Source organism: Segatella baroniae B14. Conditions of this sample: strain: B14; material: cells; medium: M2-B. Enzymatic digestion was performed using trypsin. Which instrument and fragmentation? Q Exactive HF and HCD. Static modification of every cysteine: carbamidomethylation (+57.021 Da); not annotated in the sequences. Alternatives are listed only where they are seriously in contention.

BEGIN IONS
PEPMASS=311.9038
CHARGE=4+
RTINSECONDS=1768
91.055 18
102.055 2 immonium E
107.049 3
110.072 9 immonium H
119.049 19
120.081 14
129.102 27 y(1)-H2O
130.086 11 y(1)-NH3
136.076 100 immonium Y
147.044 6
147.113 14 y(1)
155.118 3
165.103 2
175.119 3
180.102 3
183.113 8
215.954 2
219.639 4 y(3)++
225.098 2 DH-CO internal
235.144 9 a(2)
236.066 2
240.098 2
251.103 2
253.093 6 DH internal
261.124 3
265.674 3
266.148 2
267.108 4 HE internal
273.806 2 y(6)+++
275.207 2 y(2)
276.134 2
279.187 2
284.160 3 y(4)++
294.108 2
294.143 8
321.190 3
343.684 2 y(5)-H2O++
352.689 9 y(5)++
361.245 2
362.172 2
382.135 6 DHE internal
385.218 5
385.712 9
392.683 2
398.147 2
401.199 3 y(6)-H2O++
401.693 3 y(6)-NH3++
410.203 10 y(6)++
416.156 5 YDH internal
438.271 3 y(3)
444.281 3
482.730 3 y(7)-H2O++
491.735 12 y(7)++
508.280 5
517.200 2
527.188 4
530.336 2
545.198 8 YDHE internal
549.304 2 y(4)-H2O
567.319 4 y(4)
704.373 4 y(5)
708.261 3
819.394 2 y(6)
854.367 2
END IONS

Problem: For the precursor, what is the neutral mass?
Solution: First m/z − 1.00728, then × 4: 1243.586 Da.

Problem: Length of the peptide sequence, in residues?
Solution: Residues: 9.

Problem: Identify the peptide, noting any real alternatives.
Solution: YVYDHEYKK, probability 0.99

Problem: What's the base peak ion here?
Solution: Identity of m/z 136.076: immonium Y - the immonium ion of tyrosine.

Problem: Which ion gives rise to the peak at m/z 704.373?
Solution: m/z 704.373 is labelled y(5), which refers to the last 5 residues (HEYKK), charge 1+.

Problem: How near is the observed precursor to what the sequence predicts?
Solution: The calculated value is m/z 311.9041, and the resulting error is -1.0 ppm.

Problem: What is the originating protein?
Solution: Peptidyl-dipeptidase Dcp (dcp, D8DSV3), residues 121 to 129.